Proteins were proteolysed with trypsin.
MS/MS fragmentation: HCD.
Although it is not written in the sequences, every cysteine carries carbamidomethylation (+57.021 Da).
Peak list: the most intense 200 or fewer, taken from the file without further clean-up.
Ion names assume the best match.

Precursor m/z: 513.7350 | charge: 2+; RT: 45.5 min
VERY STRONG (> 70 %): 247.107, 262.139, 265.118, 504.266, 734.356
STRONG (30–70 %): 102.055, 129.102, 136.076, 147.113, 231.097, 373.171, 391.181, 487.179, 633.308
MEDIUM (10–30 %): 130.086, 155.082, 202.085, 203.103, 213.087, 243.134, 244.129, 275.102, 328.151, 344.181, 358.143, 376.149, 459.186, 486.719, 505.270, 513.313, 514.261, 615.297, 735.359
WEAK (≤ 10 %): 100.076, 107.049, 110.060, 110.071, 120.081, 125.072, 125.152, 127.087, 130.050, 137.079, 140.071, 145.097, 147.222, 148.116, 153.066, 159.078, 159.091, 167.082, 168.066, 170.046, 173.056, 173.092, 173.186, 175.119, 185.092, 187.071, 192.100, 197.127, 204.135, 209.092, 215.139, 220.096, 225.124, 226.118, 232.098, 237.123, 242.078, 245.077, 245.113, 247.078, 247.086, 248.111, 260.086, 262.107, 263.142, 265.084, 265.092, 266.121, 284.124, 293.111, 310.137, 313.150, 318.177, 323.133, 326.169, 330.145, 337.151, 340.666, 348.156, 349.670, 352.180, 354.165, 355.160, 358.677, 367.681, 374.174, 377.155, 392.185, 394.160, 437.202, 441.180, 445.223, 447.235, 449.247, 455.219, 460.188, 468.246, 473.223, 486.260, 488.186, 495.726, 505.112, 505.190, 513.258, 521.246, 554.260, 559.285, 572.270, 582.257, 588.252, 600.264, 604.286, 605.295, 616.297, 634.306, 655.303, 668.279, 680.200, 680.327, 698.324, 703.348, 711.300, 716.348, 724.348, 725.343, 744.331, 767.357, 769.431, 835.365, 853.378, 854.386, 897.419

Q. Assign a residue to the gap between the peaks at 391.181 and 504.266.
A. The gap equals 113.085 and corresponds to leucine or isoleucine (L/I), which has a residue mass of 113.084.

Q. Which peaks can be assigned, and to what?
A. 147.113 -> y1 +K; 262.139 -> y2 +D; 391.181 -> y3 +E; 504.266 -> y4 +L; 633.308 -> y5 +E; 734.356 -> y6 +T; 367.681 -> y6(2+); 897.419 -> y7 +Y; 293.111 -> b2 +EY; 394.160 -> b3 +T; 129.102 -> y1-H2O; 130.086 -> y1-NH3; 244.129 -> y2-H2O; 245.113 -> y2-NH3; 373.171 -> y3-H2O; 486.260 -> y4-H2O; 615.297 -> y5-H2O; 716.348 -> y6-H2O; 358.677 -> y6-H2O(2+); 275.102 -> b2-H2O; 376.149 -> b3-H2O; 505.190 -> b4-H2O; 102.055 -> a1; 265.118 -> a2; 203.103 -> TE-CO internal; 213.087 -> TE-H2O internal; 215.139 -> EL-CO internal; 225.124 -> EL-H2O internal; 231.097 -> TE internal; 243.134 -> EL internal; 245.077 -> ED internal; 326.169 -> TEL-H2O internal; 344.181 -> TEL internal; 473.223 -> TELE internal; 136.076 -> immonium Y; 137.079 -> immonium Y 13C; 148.116 -> y1 13C; 232.098 -> TE internal 13C; 263.142 -> y2 13C; 266.121 -> a2 13C; 374.174 -> y3-H2O 13C; 377.155 -> b3-H2O 13C; 392.185 -> y3 13C; 505.270 -> y4 13C; 616.297 -> y5-H2O 13C; 634.306 -> y5 13C; 735.359 -> y6 13C

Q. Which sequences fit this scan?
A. EYTELEDK
How sure: 0.99